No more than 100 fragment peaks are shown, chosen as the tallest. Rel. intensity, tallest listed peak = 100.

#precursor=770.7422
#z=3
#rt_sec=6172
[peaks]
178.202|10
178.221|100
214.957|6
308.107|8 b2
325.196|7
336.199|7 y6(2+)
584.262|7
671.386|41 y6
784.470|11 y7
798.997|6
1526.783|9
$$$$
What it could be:
  FC[Carbamidomethyl]LIC[Carbamidomethyl]NYLSK[GG]IIPALQSR, probability 0.60
Measured neutral mass: 2309.205 Da

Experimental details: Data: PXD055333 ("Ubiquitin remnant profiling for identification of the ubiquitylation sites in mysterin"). The sample originates from Homo sapiens. Experimental condition: strain: HEK293T; material: cells; genotype: mysterin wild type overexpression; extract: K-ε-GG ubiquitin remnant peptide enrichment. The peptides come from proteins digested with trypsin. Fragment spectra were generated by HCD and measured on Orbitrap Fusion Lumos.